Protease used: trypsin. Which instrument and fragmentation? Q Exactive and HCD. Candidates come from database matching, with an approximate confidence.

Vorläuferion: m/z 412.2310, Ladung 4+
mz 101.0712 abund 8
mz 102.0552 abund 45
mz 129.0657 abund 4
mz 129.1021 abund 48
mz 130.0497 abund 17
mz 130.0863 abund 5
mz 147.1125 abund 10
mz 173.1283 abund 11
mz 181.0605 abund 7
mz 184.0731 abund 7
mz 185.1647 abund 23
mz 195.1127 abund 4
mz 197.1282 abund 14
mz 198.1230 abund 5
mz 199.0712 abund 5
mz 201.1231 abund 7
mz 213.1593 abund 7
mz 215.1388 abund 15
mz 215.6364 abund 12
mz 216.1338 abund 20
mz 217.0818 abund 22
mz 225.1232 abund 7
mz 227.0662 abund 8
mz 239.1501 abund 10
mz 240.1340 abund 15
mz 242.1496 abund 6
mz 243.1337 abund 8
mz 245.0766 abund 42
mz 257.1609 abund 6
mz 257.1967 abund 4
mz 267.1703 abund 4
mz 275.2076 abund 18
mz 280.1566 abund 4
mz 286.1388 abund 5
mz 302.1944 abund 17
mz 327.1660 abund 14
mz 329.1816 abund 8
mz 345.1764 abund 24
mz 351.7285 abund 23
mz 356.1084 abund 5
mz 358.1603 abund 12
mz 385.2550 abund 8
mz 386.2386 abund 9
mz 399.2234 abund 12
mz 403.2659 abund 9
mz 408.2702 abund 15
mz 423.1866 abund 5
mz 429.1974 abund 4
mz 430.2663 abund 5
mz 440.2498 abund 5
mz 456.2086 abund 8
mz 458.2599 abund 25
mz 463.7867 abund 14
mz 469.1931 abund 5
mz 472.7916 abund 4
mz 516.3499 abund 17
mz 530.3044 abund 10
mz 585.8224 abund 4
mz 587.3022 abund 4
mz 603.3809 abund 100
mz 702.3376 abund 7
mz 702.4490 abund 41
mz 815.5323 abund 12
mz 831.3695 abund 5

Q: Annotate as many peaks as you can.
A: y1 +K 147.1125 | y2 +K 275.2076 | y3 +Q 403.2659 | y4 +L 516.3499 | y5 +S 603.3809 | y5++ 302.1944 | y6 +V 702.4490 | y6++ 351.7285 | y7 +L 815.5323 | y7++ 408.2702 | y8++ +E 472.7916 | y9++ +D 530.3044 | b2 +SK 216.1338 | b3 +Q(deam) 345.1764 | b4 +L 458.2599 | b5 +E 587.3022 | b7 +DE 831.3695 | y1-H2O 129.1021 | y1-NH3 130.0863 | y2-H2O 257.1967 | y3-H2O 385.2550 | y3-NH3 386.2386 | y8-H2O++ 463.7867 | y10-H2O++ 585.8224 | b2-H2O 198.1230 | b3-H2O 327.1660 | b4-H2O 440.2498 | a4 430.2663 | int SL-CO 173.1283 | int LV-CO 185.1647 | int SL 201.1231 | int LV 213.1593 | int Q(deam)L-CO 215.1388 | int ED-CO 217.0818 | int ED-H2O 227.0662 | int LQ 242.1496 | int Q(deam)L 243.1337 | int ED 245.0766 | int QK 257.1609 | int SLQ 329.1816 | int LED 358.1603 | immonium Q 101.0712 | immonium E 102.0552

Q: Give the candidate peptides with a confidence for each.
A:
1) SKQ(deam)LEDELVSLQKK: high, 99%

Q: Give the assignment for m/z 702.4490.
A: It is y6 at m/z 702.4490: the last 6 residues (VSLQKK), charge 1+.

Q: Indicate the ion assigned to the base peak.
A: The ion y5 gives the peak at m/z 603.3809; it corresponds to the last 5 residues (SLQKK), charge 1+.